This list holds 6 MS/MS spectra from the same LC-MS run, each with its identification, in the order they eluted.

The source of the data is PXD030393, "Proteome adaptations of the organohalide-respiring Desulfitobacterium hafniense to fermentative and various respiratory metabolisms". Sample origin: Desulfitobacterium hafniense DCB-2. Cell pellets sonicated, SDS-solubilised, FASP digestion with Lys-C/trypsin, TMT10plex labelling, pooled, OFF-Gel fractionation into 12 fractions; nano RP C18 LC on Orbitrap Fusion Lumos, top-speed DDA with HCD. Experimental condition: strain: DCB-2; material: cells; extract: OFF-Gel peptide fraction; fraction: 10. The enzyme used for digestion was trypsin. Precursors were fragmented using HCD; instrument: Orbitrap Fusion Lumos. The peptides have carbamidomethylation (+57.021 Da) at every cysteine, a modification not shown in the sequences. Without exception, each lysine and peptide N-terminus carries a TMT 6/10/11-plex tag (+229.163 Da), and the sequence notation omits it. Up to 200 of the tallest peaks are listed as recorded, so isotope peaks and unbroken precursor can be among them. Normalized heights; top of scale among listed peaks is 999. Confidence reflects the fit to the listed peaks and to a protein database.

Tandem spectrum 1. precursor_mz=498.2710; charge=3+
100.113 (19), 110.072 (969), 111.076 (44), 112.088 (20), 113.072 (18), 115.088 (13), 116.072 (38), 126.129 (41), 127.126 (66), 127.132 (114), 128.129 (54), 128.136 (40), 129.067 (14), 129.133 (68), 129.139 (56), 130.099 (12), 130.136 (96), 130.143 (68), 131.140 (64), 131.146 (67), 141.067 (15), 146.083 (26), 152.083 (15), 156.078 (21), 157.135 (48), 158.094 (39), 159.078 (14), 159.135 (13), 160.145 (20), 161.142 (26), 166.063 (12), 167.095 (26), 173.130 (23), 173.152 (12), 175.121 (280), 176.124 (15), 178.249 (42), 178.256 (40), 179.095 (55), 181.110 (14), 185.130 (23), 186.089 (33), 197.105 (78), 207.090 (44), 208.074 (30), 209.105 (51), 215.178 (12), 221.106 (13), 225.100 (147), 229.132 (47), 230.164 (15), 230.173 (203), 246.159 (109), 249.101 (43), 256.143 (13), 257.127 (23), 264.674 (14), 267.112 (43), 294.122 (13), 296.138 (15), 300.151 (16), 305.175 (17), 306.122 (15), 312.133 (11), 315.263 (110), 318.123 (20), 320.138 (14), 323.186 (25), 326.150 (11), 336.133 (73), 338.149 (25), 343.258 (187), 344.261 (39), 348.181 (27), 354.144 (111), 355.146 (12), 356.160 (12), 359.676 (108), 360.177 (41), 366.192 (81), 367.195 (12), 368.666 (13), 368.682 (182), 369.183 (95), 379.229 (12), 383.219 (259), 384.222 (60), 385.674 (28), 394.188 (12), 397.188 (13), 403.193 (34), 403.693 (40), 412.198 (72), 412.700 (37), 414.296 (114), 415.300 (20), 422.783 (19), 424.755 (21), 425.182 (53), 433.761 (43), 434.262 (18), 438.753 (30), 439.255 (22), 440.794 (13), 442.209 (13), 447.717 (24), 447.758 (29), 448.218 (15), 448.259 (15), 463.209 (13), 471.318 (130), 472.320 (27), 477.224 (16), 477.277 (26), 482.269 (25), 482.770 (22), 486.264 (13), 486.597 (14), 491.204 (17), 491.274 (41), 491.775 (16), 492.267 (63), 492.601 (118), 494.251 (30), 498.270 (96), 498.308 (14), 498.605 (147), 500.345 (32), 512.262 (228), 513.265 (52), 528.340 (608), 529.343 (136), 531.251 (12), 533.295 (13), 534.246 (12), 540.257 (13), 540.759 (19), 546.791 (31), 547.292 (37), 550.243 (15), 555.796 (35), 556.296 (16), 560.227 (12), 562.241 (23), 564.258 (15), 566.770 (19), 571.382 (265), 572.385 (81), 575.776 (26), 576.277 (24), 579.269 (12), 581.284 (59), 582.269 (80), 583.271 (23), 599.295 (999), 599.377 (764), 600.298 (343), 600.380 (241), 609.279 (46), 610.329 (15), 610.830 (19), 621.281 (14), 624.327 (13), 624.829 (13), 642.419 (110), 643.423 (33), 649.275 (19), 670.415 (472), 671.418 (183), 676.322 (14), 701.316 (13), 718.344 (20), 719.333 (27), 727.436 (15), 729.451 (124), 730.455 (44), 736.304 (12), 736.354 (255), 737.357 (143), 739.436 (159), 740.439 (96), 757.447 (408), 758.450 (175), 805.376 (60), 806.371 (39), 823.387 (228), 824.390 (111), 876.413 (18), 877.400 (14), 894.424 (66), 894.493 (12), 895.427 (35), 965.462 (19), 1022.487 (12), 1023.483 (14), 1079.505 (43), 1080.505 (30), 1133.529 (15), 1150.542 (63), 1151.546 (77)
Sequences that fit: {"IAGGAASHSEHAR": "very high, 99%"}
Precursor mass error: +11.1 ppm; Matched intensity: 89%
Fragment matches: y5 (599.295); H immonium (110.072); b5 (599.377); b4 (528.340); b6 (670.415); b7 (757.447); y5 isotope (600.298); y1 (175.121); a5 (571.382); y3 (383.219); y6 (736.354); b5 isotope (600.380); y4 (512.262); y7 (823.387); cleaved tag (230.173); b1 (343.258); b6 isotope (671.418); y6^2+ (368.682); b7 isotope (758.450); b7-H2O (739.436); int(SH) (225.100); prec^3+ isotope (498.605); y6 isotope (737.357); b4 isotope (529.343); b3 (471.318); a7 (729.451); b2 (414.296); reporter (127.132); y7 isotope (824.390); int(HSE) (354.144); a1 (315.263); a6 (642.419); y2 (246.159); y6-H2O^2+ (359.676); reporter (130.136); prec^3+ (498.270); b7-H2O isotope (740.439); y6^2+ isotope (369.183); y3-NH3 (366.192); a5 isotope (572.385); y5-NH3 (582.269); int(SH-CO) (197.105); y12 isotope (1151.546); int(HSE-H2O) (336.133); y7^2+ (412.198); reporter (129.133); reporter (130.143); reporter (131.146); reporter (127.126); y8 (894.424); reporter (131.140); prec-H2O^3+ (492.267); y12 (1150.542); y7-H2O (805.376); y3 isotope (384.222); y5-H2O (581.284); reporter (129.139); reporter (128.129); int(SEHA) (425.182); y4 isotope (513.265); int(HA) (209.105); y2-NH3 (229.132); int(SH-H2O) (207.090); H immonium isotope (111.076); a7 isotope (730.455); int(EH) (267.112); y11 (1079.505); int(EH-H2O) (249.101); reporter (126.129); y6-H2O^2+ isotope (360.177); b9^2+ (491.274); reporter (128.136); y1-NH3 (158.094); b1 isotope (344.261); y7^2+ isotope (412.700); b10-H2O^2+ isotope (547.292); y8 isotope (895.427); b10^2+ (555.796); y7-H2O^2+ (403.193); a6 isotope (643.423); int(AGG) (186.089); a4 (500.345); b10-H2O^2+ (546.791); b8-H2O^2+ (438.753); y11 isotope (1080.505); y4-H2O (494.251); b8^2+ (447.758); y6-NH3 (719.333); b3 isotope (472.320); y12^2+ (575.776); b9-H2O^2+ (482.269); int(EHA) (338.149); y12^2+ isotope (576.277); y8^2+ (447.717); y5-NH3 isotope (583.271); int(AGGA) (257.127); b8-H2O^2+ isotope (439.255); b9-H2O^2+ isotope (482.770); R-NH3 immonium (112.088); y6-H2O (718.344); b2 isotope (415.300); y9 (965.462); y12-H2O^2+ (566.770); y8-H2O (876.413); int(HSEH) (491.204); y5^2+ (300.151); b10^2+ isotope (556.296); b9^2+ isotope (491.775); y12-NH3 (1133.529); y8^2+ isotope (448.218); int(ASH) (296.138); b8^2+ isotope (448.259); int(AS-H2O) (141.067); y1 isotope (176.124); int(HA-CO) (181.110); y8-NH3 (877.400); y10 isotope (1023.483); int(AS) (159.078); int(EHA-H2O) (320.138); int(AG) (129.067); int(SHS-H2O) (294.122); y11^2+ (540.257); b11^2+ isotope (624.829); b11^2+ (624.327); int(HSE) isotope (355.146); y11-H2O^2+ (531.251); y3-NH3 isotope (367.195); y10 (1022.487); int(SHS) (312.133)

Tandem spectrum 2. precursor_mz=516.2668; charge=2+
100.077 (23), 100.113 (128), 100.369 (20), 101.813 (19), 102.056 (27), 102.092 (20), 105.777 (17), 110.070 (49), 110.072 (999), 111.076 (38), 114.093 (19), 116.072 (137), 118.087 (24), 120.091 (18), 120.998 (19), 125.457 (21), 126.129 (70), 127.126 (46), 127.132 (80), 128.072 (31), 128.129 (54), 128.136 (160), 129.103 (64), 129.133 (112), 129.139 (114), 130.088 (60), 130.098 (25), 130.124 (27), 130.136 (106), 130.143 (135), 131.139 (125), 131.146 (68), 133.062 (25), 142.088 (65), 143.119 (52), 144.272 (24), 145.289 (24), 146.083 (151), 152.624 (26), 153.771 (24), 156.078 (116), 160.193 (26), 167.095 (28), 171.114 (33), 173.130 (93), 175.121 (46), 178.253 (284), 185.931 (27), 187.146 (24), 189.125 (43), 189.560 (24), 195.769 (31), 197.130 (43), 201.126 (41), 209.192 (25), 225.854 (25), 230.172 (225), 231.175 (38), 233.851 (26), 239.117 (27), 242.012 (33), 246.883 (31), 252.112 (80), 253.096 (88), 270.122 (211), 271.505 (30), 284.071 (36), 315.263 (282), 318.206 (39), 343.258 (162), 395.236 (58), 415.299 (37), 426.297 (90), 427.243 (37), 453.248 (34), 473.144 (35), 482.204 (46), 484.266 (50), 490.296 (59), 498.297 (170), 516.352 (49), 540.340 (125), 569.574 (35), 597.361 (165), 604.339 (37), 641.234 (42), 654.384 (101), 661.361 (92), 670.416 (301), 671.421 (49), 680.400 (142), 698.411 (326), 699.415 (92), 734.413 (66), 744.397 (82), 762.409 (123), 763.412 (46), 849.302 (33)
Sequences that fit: {"IM(ox)NGTHN": "very high, 99%"}
Precursor mass error: +11.8 ppm; Matched intensity: 57%
Fragment matches: H immonium (110.072); b5-CH4SO (698.411); a1 (315.263); cleaved tag (230.172); y2 (270.122); b4-CH4SO (597.361); b1 (343.258); reporter (128.136); reporter (130.143); b3-CH4SO (540.340); reporter (131.139); b5 (762.409); reporter (129.139); reporter (129.133); reporter (130.136); b5-CH4SO isotope (699.415); b4 (661.361); b2-CH4SO (426.297); y2-NH3 (253.096); b5-H2O (744.397); reporter (127.132); y2-H2O (252.112); reporter (126.129); reporter (131.146); a5 (734.413); b2 (490.296); reporter (128.129); prec-CH4SO^2+ (484.266); b5 isotope (763.412); reporter (127.126); cleaved tag isotope (231.175); H immonium isotope (111.076); b3 (604.339); y1 (133.062)

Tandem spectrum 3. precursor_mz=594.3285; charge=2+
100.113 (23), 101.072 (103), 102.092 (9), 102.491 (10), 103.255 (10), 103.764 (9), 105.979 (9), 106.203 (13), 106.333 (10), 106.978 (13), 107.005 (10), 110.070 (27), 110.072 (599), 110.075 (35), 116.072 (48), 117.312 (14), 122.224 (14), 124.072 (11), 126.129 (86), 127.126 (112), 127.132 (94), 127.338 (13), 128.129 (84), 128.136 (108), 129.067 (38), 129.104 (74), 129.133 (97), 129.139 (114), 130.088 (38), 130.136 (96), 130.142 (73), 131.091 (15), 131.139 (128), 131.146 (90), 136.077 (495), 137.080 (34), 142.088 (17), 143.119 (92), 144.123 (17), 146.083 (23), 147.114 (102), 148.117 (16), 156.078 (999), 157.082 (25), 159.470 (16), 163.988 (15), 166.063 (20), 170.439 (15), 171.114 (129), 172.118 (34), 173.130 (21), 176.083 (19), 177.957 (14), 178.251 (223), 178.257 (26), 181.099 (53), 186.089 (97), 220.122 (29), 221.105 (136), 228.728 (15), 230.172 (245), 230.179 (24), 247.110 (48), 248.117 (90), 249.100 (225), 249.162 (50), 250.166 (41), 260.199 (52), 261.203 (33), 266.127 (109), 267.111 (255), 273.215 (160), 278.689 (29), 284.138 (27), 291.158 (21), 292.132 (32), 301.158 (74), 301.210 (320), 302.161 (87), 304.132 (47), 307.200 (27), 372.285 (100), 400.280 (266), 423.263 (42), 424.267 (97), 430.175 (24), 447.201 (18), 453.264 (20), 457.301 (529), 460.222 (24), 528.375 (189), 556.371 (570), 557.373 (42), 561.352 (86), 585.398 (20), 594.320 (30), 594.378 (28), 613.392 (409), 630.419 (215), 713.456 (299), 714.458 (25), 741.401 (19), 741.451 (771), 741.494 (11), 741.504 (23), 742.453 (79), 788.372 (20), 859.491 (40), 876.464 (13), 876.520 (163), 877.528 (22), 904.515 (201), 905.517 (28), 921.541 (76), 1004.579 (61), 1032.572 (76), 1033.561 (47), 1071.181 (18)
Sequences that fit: {"AVGVGQYQH": "very high, 99%"}
Precursor mass error: +10.7 ppm; Matched intensity: 73%
Fragment matches: y1 (156.078); b6 (741.451); H immonium (110.072); b4 (556.371); b3 (457.301); Y immonium (136.077); b5 (613.392); b1 (301.210); a6 (713.456); b2 (400.280); y2-NH3 (267.111); cleaved tag (230.172); b7 (904.515); a4 (528.375); a7 (876.520); a1 (273.215); reporter (131.139); reporter (129.139); reporter (127.126); y2-H2O (266.127); reporter (128.136); Q immonium (101.072); a2 (372.285); reporter (129.133); int(GQ) (186.089); reporter (130.136); reporter (127.132); reporter (131.146); reporter (126.129); reporter (128.129); b6 isotope (742.453); b8 (1032.572); reporter (130.142); a8 (1004.579); b4 isotope (557.373); Y immonium isotope (137.080); int(QY) (292.132); b7 isotope (905.517); y2 (284.138); y1 isotope (157.082); a6 isotope (714.458); y3-NH3 (430.175); a7 isotope (877.528); y7 (788.372); a5 (585.398); y3 (447.201)

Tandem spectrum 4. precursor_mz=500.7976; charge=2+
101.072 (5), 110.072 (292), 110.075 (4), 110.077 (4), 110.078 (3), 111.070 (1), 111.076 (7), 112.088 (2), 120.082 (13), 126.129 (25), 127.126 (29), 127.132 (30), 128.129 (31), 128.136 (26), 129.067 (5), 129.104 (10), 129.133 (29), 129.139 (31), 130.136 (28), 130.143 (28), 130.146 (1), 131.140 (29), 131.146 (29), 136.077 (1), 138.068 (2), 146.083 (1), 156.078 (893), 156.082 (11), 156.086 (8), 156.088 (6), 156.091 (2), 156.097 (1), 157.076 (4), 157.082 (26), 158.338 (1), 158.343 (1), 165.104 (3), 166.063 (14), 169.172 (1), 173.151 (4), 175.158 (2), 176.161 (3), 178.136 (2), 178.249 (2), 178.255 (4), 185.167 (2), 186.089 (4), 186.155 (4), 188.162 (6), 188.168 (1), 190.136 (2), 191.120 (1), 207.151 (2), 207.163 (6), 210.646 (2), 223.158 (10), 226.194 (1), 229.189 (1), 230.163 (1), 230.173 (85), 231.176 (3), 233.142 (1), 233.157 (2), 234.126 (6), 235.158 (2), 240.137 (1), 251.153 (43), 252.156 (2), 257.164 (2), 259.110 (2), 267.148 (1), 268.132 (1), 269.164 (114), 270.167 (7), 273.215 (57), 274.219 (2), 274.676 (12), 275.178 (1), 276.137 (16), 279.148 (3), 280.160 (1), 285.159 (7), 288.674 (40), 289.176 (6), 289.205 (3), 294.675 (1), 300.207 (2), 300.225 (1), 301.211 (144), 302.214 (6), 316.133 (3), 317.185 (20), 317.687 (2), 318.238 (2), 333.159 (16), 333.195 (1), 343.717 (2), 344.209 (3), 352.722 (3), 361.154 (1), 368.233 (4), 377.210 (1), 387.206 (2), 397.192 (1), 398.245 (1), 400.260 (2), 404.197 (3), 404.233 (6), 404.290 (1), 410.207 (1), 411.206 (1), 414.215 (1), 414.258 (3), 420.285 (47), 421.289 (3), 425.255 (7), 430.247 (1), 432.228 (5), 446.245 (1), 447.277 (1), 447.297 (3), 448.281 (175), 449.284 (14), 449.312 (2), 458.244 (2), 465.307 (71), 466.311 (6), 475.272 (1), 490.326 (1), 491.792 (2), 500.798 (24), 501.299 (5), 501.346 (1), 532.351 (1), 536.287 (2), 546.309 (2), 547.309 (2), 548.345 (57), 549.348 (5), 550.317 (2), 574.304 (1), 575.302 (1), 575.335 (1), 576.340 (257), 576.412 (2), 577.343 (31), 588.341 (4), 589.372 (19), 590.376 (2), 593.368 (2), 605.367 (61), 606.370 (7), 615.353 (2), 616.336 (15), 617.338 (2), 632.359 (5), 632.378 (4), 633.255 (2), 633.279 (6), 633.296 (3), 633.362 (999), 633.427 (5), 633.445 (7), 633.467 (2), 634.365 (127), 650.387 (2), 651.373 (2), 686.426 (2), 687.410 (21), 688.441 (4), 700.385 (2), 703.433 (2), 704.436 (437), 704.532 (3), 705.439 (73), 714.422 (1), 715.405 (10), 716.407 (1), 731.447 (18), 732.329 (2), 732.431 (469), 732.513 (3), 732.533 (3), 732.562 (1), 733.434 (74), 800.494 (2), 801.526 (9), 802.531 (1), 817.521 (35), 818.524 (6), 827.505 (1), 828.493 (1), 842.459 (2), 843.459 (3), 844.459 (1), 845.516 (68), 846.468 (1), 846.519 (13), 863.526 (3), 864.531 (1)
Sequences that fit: {"AFQGVIH": "very high, 99%"}
Precursor mass error: +10.2 ppm; Matched intensity: 86%
Fragment matches: b4 (633.362); y1 (156.078); b5 (732.431); a5 (704.436); H immonium (110.072); b3 (576.340); b2 (448.281); b1 (301.211); y2 (269.164); cleaved tag (230.173); a5 isotope (705.439); b6 (845.516); a4 (605.367); a1 (273.215); a3 (548.345); a2 (420.285); y2-H2O (251.153); a6 (817.521); reporter (128.129); b3 isotope (577.343); reporter (129.139); reporter (127.132); reporter (131.140); reporter (131.146); reporter (129.133); reporter (127.126); reporter (130.143); reporter (130.136); reporter (128.136); reporter (126.129); prec^2+ (500.798); int(FQ) (276.137); int(FQG) (333.159); b4-NH3 (616.336); b2 isotope (449.284); F immonium (120.082); b6 isotope (846.519); b5-NH3 (715.405); y4 (425.255); int(QGV) (285.159); a4 isotope (606.370); y2 isotope (270.167); a6 isotope (818.524); b1 isotope (302.214); a3 isotope (549.348); prec^2+ isotope (501.299); int(FQGV) (432.228); Q immonium (101.072); y3 (368.233); int(QG) (186.089); a2 isotope (421.289); cleaved tag isotope (231.176); b4-NH3 isotope (617.338); y6 (700.385); b4-H2O (615.353); y2-H2O isotope (252.156); y5-NH3 (536.287); prec-H2O^2+ (491.792); a1 isotope (274.219); y1-H2O (138.068); b5-NH3 isotope (716.407); b6-NH3 (828.493); b6-H2O (827.505); reporter (130.146); int(QGVI) (398.245); b5-H2O (714.422)

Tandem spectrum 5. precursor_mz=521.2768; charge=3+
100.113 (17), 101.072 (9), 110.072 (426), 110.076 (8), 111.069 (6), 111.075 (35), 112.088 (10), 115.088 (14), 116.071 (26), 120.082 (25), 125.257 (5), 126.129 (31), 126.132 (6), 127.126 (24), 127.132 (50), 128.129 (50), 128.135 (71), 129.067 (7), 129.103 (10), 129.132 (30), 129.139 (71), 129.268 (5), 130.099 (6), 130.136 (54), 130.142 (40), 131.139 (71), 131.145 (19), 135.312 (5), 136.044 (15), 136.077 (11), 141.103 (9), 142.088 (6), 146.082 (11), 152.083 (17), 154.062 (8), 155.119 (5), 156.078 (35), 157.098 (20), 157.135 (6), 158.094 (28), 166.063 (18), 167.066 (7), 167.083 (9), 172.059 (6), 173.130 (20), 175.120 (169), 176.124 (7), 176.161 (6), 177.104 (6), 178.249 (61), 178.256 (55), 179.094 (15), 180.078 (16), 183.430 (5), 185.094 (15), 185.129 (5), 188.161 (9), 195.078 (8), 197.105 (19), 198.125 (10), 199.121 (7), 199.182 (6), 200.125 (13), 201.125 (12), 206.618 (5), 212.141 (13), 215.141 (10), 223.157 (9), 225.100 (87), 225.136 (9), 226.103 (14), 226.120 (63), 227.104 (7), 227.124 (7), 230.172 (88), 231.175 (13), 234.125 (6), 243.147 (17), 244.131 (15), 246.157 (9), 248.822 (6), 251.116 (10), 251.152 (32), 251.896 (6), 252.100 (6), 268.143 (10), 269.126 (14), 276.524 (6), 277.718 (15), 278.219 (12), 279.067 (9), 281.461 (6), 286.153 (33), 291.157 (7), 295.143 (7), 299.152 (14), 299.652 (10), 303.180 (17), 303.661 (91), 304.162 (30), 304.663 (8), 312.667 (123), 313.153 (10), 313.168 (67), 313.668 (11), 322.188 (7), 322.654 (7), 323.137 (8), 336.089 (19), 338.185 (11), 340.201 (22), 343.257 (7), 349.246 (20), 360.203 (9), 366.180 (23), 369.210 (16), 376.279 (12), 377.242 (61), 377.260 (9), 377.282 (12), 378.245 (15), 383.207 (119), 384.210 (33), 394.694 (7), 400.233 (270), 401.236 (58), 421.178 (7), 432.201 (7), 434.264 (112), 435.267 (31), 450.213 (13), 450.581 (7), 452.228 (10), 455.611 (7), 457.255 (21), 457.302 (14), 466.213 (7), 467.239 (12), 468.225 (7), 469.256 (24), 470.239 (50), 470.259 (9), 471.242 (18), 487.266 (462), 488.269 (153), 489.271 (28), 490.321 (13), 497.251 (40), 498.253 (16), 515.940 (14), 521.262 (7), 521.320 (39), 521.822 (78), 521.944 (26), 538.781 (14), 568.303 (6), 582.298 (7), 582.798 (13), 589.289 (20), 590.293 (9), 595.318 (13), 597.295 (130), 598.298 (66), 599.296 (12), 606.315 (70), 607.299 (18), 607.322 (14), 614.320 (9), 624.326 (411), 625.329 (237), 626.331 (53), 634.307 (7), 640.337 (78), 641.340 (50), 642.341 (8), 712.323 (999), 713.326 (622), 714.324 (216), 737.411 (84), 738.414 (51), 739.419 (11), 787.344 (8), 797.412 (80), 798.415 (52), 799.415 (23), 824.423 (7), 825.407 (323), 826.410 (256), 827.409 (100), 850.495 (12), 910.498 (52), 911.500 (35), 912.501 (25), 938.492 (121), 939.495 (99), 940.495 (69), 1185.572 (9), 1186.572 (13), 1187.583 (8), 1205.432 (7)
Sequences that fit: {"FGM(diox)DLIHSPQR": "high, 90%"}
Precursor mass error: +10.5 ppm; Matched intensity: 85%
Fragment matches: b4 (712.323); b4 isotope (713.326); y4 (487.266); H immonium (110.072); y5 (624.326); b5 (825.407); y3 (400.233); b5 isotope (826.410); y5 isotope (625.329); b4 2nd isotope (714.324); y1 (175.120); y4 isotope (488.269); b3 (597.295); y5^2+ (312.667); b6 (938.492); y3-NH3 (383.207); b2 (434.264); b5 2nd isotope (827.409); b6 isotope (939.495); y5-H2O^2+ (303.661); cleaved tag (230.172); int(HS) (225.100); y6 (737.411); a5 (797.412); reporter (131.139); reporter (128.135); reporter (129.139); y5-H2O (606.315); b6 2nd isotope (940.495); y5^2+ isotope (313.168); b3 isotope (598.298); int(PQ) (226.120); b1 (377.242); y3 isotope (401.236); reporter (130.136); y5 2nd isotope (626.331); a5 isotope (798.415); a6 (910.498); y6 isotope (738.414); y4-NH3 (470.239); reporter (128.129); reporter (127.132); reporter (130.142); a6 isotope (911.500); H immonium isotope (111.075); y2-NH3 (286.153); y3-NH3 isotope (384.210); int(IH) (251.152); reporter (126.129); b2 isotope (435.267); y5-H2O^2+ isotope (304.162); reporter (129.132); y4 2nd isotope (489.271); y1-NH3 (158.094); a6 2nd isotope (912.501); F immonium (120.082); reporter (127.126); y4-H2O (469.256); a5 2nd isotope (799.415); int(SP-CO) (157.098); a1 (349.246); reporter (131.145); int(GM(diox)D) (336.089); int(HS-CO) (197.105); y4-NH3 isotope (471.242); y5-NH3 (607.299); y2 (303.180); y6^2+ (369.210); int(SP) (185.094); b1 isotope (378.245); y5-H2O isotope (607.322); int(HS) isotope (226.103); cleaved tag isotope (231.175); y10 isotope (1186.572); int(HSPQ) (450.213); y7 (850.495); b3 2nd isotope (599.296); y5^2+ 2nd isotope (313.668); y6 2nd isotope (739.419); int(IHS) (338.185); R-NH3 immonium (112.088); int(PQ-CO) (198.125); int(SPQ) (313.153); int(M(diox)D) (279.067); y6-H2O^2+ (360.203); y10 (1185.572); Q immonium (101.072); int(IH-CO) (223.157); y4-H2O isotope (470.259); int(SP-H2O) (167.083); y5-H2O^2+ 2nd isotope (304.663); y10 2nd isotope (1187.583); y1 isotope (176.124); int(PQ) isotope (227.124); int(SPQ-H2O) (295.143); reporter (126.132)

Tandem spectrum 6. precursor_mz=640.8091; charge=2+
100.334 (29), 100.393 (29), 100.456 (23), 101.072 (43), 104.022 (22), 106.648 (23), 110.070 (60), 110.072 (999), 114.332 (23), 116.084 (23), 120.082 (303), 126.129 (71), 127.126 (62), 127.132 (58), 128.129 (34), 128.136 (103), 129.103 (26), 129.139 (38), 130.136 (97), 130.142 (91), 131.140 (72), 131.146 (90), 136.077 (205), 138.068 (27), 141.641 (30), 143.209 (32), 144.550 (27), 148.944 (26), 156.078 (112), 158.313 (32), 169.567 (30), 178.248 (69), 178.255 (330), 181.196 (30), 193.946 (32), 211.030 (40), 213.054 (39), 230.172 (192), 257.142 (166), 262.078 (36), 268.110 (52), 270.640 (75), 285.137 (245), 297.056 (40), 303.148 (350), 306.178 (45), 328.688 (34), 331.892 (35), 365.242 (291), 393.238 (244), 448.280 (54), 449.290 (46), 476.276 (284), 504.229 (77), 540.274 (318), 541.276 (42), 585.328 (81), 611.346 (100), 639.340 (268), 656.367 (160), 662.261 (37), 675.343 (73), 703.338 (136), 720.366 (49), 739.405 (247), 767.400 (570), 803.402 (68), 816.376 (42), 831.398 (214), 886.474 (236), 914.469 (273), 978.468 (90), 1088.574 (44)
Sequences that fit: {"YM(ox)YQFHF": "high, 95%"}
Precursor mass error: +10.7 ppm; Matched intensity: 68%
Fragment matches: H immonium (110.072); b4-CH4SO (767.400); y2 (303.148); b2 (540.274); F immonium (120.082); a1 (365.242); b2-CH4SO (476.276); b5-CH4SO (914.469); b3-CH4SO (639.340); y2-H2O (285.137); b1 (393.238); b4 (831.398); Y immonium (136.077); cleaved tag (230.172); b3 (703.338); reporter (128.136); reporter (130.136); reporter (130.142); reporter (131.146); b5 (978.468); a3 (675.343); reporter (131.140); reporter (126.129); a4 (803.402); reporter (127.126); reporter (127.132); Q immonium (101.072); b2 isotope (541.276); reporter (129.139); reporter (128.129)